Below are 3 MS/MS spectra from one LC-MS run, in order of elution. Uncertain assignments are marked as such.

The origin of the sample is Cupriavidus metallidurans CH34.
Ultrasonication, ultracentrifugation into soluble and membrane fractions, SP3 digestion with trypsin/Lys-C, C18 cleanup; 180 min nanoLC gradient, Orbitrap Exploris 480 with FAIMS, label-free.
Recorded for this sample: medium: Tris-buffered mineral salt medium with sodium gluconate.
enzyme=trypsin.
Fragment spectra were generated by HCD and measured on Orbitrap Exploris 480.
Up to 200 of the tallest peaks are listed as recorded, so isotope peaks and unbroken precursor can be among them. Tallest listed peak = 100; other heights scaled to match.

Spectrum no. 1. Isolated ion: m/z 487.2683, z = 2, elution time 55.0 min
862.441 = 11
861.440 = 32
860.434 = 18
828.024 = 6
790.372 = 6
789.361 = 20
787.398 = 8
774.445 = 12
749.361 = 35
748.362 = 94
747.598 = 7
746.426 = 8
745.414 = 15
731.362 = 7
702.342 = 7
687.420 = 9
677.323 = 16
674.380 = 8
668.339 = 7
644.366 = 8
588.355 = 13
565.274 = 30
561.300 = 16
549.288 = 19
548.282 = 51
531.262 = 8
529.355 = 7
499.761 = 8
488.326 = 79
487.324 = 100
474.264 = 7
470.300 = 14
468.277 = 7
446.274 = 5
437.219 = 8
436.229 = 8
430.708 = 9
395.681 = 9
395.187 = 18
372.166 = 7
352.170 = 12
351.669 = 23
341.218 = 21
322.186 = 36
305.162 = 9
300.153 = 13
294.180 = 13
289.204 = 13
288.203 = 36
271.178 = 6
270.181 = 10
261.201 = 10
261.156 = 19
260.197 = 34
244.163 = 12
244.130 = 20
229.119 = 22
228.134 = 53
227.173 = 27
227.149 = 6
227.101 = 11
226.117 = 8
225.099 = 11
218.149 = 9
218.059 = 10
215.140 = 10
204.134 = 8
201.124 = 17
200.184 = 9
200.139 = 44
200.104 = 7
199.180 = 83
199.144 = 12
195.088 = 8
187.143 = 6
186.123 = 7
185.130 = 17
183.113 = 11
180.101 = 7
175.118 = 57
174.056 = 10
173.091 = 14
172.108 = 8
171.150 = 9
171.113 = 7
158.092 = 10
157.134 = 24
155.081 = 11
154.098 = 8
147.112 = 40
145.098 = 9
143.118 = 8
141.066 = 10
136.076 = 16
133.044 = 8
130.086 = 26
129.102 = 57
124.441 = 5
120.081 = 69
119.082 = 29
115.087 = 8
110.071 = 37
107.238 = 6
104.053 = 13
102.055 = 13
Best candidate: IDAIDISAR, probability 0.90
Explained intensity: 9%
Cleavages seen: 6 of 8
Species: Cupriavidus metallidurans
Explained peaks:
m/z 175.12: y1
m/z 446.27: y4
m/z 561.30: y5
m/z 674.38: y6
m/z 745.41: y7
m/z 860.43: y8
m/z 229.12: b2
m/z 300.15: b3
m/z 158.09: y1-NH3
m/z 201.12: a2

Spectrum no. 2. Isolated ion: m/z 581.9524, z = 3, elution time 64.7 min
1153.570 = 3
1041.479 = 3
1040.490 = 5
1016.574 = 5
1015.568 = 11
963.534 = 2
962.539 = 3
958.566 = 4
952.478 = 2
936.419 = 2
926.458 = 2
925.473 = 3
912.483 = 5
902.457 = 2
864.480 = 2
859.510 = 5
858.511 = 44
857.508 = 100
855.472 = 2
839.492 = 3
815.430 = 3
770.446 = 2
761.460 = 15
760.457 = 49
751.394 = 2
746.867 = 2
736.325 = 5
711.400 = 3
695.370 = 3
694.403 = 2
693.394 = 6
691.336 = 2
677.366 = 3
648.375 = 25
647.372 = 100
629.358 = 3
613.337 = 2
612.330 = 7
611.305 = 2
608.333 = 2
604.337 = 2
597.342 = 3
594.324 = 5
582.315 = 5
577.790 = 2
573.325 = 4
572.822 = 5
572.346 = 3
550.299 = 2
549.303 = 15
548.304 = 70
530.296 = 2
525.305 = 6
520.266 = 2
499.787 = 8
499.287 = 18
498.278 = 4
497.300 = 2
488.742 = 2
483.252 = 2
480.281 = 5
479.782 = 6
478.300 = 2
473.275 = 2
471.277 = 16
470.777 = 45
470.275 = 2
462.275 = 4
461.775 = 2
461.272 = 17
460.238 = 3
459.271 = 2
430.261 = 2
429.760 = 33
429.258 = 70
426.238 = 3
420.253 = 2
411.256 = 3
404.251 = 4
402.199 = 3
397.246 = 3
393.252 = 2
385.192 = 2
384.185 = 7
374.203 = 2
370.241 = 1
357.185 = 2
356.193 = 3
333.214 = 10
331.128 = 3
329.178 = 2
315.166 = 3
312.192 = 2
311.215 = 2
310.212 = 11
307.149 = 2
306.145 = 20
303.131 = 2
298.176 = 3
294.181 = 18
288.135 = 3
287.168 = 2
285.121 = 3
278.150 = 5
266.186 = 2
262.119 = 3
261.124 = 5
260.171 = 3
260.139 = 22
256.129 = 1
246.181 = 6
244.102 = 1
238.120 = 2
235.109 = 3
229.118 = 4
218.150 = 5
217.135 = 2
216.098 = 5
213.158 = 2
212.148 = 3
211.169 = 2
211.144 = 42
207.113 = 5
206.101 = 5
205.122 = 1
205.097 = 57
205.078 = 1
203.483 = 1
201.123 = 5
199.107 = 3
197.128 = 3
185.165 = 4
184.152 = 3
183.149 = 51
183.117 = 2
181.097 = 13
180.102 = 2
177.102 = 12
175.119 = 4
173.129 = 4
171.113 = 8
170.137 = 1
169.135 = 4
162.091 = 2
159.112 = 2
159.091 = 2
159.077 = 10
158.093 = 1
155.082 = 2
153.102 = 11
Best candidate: FSQDLLDADKTYEAK, probability 0.45; else something else, probability 0.55
Explained peaks:
m/z 218.15: y2
m/z 611.31: y5
m/z 925.47: y8
m/z 1040.49: y9
m/z 1153.57: y10
m/z 691.34: y12²⁺
m/z 235.11: b2
m/z 201.12: y2-NH3
m/z 329.18: y3-H2O
m/z 746.87: y13-NH3²⁺
m/z 207.11: a2
Probable co-eluting peptide: FGTPLVSGASVK (2+), giving b2 205.10, y2 246.18, b3 306.15, y3 333.21, y4 404.25, y5 461.27, y6 548.30, y7 647.37, y8 760.46, y9 857.51

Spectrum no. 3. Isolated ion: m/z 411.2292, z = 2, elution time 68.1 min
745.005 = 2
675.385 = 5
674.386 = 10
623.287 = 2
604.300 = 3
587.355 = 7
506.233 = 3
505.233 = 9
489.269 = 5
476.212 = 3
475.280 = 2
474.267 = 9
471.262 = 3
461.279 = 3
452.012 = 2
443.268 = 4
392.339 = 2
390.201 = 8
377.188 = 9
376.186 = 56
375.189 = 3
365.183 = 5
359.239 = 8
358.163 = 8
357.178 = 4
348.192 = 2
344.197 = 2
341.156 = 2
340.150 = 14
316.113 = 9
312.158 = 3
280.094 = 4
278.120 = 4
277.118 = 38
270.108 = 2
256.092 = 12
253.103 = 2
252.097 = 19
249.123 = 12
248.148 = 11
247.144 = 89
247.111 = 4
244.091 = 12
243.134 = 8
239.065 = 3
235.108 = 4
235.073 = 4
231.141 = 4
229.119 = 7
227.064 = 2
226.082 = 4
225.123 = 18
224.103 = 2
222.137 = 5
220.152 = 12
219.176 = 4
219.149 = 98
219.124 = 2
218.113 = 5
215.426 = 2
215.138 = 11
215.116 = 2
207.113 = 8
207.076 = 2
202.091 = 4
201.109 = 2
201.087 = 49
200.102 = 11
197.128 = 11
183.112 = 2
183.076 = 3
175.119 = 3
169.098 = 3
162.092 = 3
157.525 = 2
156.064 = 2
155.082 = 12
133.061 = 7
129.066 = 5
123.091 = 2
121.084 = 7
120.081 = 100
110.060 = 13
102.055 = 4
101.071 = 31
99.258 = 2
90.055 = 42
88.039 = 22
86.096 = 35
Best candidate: not identified